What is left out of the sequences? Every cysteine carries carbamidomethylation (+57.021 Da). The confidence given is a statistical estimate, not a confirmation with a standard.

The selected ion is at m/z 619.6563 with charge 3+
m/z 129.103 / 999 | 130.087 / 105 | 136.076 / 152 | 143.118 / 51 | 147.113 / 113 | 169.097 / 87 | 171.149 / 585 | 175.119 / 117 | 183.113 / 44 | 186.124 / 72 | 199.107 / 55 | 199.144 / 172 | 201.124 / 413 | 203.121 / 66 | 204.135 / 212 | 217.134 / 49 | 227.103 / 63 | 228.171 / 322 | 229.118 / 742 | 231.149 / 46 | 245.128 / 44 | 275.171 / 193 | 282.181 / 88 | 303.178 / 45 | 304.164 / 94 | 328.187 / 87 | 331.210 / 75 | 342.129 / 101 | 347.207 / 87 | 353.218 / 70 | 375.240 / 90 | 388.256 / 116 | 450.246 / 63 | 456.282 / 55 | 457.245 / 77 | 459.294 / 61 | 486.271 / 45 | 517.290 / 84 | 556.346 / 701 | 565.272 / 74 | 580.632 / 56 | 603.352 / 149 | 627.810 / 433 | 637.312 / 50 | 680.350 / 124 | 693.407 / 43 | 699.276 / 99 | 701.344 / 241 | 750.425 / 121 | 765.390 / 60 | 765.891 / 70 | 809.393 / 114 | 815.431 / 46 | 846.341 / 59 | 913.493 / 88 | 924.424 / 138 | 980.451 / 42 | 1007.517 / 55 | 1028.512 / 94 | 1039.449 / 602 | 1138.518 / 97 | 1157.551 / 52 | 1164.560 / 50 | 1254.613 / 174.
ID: VEVKFPEDYGHPALAGK
Assignment confidence: 0.99
Modified residues: none; Molecular formula: C86H129N21O25; Mass error: +0.1 ppm; Backbone bonds with an ion: 15 of 16; Protein's organism: Paracoccus denitrificans; Precursor neutral mass: 1855.947 Da
What each peak is:
mz,ion
147.113,y1 +K
204.135,y2 +G
275.171,y3 +A
388.256,y4 +L
459.294,y5 +A
556.346,y6 +P
693.407,y7 +H
347.207,y7²⁺
750.425,y8 +G
913.493,y9 +Y
457.245,y9²⁺
1028.512,y10 +D
1157.551,y11 +E
1254.613,y12 +P
627.810,y12²⁺
701.344,y13²⁺ +F
765.390,y14²⁺ +K
229.118,b2 +VE
328.187,b3 +V
456.282,b4 +K
603.352,b5 +F
1164.560,b10
129.103,y1-H2O
130.087,y1-NH3
186.124,y2-H2O
201.124,a2
169.097,int PA
199.107,int PE-CO
217.134,int FP-CO
227.103,int PE
228.171,int VK
245.128,int FP
282.181,int PAL
342.129,int PED
353.218,int PALA
375.240,int VKF
699.276,int PEDYGH
136.076,immonium Y
765.891,y14²⁺ M+1

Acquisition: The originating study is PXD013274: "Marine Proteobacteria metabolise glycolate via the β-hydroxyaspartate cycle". Origin (species): Paracoccus denitrificans PD1222. The protease here was trypsin. Spectra from Q Exactive.